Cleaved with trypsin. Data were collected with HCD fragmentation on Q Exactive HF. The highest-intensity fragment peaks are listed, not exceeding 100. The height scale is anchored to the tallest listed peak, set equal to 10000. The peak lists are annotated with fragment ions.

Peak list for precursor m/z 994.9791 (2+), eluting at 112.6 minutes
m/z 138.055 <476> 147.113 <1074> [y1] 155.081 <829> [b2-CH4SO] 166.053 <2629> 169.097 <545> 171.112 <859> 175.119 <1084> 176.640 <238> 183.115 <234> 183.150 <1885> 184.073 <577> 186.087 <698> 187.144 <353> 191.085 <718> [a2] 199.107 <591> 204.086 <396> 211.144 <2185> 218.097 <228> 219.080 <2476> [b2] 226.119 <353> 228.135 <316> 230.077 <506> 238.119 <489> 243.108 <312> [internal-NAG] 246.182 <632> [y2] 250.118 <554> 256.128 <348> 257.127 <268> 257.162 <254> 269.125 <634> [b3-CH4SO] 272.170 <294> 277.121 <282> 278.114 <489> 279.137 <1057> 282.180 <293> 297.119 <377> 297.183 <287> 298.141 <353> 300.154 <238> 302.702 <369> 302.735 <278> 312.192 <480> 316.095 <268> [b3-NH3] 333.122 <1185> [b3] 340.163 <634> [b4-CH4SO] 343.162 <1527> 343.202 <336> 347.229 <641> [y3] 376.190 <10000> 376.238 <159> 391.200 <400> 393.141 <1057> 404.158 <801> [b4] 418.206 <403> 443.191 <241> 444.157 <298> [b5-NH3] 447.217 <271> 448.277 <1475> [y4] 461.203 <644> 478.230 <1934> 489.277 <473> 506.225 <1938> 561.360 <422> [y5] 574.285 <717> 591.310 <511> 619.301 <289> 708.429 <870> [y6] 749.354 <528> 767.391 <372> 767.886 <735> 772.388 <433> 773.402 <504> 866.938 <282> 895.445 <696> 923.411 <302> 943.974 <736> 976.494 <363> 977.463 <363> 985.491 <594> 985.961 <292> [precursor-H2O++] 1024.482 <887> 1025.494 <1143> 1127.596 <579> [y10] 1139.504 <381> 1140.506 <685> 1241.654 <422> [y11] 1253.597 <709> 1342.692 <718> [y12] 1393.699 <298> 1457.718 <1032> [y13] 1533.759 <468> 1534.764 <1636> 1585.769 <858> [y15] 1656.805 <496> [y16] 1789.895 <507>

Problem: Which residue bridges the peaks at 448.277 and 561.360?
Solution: Gap: 113.083 | Match: leucine or isoleucine (L/I) | Residue mass: 113.084

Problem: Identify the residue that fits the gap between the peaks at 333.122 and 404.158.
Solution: The gap comes to 71.036. The residue that fits is alanine (A), residue mass 71.037.

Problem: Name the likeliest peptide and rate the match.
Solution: M(ox)ANAGADTNGSQFFITTVK
Certainty: 0.99

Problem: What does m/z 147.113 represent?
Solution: Assignment for m/z 147.113: y1, i.e. the last residue (K), charge 1+.

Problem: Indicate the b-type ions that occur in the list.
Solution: b2, b3 and b4.

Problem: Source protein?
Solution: Peptidyl-prolyl cis-trans isomerase 5 (cyn-5, P52013, Caenorhabditis elegans), residues 125 to 143.

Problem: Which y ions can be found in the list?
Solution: y1, y2, y3, y4, y5, y6, y10, y11, y12, y13, y15 and y16.